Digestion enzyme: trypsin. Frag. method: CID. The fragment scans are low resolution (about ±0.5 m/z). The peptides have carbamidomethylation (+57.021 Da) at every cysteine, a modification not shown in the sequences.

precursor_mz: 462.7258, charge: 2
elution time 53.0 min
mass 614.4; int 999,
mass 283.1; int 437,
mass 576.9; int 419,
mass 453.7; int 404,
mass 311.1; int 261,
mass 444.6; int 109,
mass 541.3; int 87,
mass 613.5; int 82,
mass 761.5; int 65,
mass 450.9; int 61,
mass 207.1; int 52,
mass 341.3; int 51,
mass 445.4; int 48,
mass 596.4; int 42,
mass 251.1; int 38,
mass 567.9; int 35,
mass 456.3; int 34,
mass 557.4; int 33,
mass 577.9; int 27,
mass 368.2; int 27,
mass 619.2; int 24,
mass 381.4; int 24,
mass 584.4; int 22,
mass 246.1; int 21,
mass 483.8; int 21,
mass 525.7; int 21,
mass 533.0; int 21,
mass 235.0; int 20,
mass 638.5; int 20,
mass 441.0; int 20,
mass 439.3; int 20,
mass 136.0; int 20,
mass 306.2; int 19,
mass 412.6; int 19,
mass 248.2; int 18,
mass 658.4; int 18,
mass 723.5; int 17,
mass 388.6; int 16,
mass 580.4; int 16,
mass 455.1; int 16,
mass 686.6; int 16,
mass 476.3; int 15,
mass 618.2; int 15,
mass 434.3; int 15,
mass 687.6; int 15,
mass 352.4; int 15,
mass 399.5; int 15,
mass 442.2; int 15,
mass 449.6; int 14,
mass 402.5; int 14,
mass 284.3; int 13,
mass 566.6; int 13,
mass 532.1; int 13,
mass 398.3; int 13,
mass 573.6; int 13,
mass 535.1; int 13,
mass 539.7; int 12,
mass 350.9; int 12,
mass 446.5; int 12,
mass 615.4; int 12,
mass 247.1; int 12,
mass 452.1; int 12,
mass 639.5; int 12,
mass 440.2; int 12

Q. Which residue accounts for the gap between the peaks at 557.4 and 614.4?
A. gap=57.0; residue=glycine (G); residue mass=57.0

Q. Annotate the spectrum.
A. 341.3: y3; 456.3: y4; 557.4: y5; 614.4: y6; 761.5: y7; 381.4: y7++; 311.1: b2; 368.2: b3; 584.4: b5; 439.3: y4-NH3; 596.4: y6-H2O; 283.1: a2; 453.7: parent-H2O++; 615.4: y6 M+1

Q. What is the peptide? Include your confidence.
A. YFGTDGVR(+10.01)
Estimated confidence: 99%

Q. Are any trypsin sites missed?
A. None present.

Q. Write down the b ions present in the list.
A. b2, b3 and b5.

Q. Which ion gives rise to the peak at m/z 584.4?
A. m/z 584.4 is due to b5, that is, the first 5 residues (YFGTD), charge 1+.

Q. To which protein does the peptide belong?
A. Phosphoglucosamine mutase (glmM, A6QJ02), residues 4 to 11.